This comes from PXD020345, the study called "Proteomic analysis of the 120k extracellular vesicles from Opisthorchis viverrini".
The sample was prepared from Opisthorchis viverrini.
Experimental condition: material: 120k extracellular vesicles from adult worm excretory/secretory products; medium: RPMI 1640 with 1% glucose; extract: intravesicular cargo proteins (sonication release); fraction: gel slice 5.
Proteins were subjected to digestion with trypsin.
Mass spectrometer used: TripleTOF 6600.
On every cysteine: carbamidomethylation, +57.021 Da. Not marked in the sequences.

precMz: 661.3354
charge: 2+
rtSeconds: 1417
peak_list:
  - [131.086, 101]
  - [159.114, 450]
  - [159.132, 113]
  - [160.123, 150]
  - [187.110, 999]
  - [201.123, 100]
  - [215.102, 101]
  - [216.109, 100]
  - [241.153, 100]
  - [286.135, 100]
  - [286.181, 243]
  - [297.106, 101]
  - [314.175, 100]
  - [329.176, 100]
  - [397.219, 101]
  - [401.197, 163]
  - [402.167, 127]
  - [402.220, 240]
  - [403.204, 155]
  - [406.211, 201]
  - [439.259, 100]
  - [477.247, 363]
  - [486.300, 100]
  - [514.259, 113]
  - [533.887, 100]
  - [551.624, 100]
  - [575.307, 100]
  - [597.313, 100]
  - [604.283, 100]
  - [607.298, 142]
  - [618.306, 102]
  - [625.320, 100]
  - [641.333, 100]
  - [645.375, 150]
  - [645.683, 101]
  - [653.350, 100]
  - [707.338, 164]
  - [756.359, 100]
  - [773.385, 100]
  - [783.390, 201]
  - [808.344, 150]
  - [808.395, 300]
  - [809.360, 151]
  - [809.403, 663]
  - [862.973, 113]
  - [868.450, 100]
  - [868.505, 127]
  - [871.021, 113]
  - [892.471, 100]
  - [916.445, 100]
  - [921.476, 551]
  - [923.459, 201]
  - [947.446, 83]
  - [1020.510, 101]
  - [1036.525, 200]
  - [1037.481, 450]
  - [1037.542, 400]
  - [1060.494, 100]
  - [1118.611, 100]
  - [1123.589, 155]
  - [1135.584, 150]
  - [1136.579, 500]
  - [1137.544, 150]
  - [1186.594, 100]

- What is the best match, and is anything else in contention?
  SVVDITTEAMQK
ID confidence: confident

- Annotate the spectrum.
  {"y3": 406.211, "y4": 477.247, "y6": 707.338, "y7": 808.395, "y8": 921.476, "y9": 1036.525, "y10": 1135.584, "b2": 187.110, "b3": 286.181, "b4": 401.197, "b9": 916.445, "b6-18": 597.313, "a2": 159.114, "VVD internal": 314.175}

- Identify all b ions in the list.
  b2, b3, b4 and b9.

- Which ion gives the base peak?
  Ion b2 is the peak at m/z 187.110: the first 2 residues (SV), charge 1+.